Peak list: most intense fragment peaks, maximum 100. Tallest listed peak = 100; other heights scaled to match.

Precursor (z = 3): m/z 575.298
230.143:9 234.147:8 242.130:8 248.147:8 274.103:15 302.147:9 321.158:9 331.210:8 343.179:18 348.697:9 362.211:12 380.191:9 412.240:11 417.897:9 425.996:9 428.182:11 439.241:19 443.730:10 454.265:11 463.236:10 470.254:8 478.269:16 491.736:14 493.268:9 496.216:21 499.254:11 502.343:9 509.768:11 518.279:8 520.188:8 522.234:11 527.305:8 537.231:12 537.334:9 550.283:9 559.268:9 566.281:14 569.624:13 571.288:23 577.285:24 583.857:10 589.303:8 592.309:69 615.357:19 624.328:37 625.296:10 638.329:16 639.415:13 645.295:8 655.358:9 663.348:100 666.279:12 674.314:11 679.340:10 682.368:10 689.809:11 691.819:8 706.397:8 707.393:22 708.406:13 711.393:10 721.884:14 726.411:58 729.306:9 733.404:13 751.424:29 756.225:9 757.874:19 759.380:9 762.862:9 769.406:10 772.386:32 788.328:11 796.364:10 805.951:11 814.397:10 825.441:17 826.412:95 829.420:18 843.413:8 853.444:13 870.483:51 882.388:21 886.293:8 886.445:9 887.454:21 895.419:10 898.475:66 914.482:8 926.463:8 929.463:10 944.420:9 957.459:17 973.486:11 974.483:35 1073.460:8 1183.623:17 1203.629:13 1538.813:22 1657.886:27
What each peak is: 234.147 -> y2 +SK; 478.269 -> y4 +FP; 592.309 -> y5 +N; 663.348 -> y6 +A; 826.412 -> y7 +Y; 973.486 -> y8 +F; 1183.623 -> y10 +PL; 769.406 -> y13^2 +PKE; 412.240 -> b3 +WPK; 638.329 -> b5 +EP; 751.424 -> b6 +L; 898.475 -> b7 +F; 733.404 -> b6-H2O; 569.624 -> prec-NH3^3
Peptide call: WPKEPLFYANFPSK (99%)
Cleavages seen: 10 of 13
Source protein: Phytoene desaturase (SAMN05444388_10339, A0A1M5KE73)
Protein positions: 342-355
Measured neutral mass: 1722.872 Da

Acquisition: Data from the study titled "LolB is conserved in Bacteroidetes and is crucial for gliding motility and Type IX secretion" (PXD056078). Sampled organism(s): Flavobacterium johnsoniae. Enzyme: trypsin. Acquisition instrument: timsTOF Pro.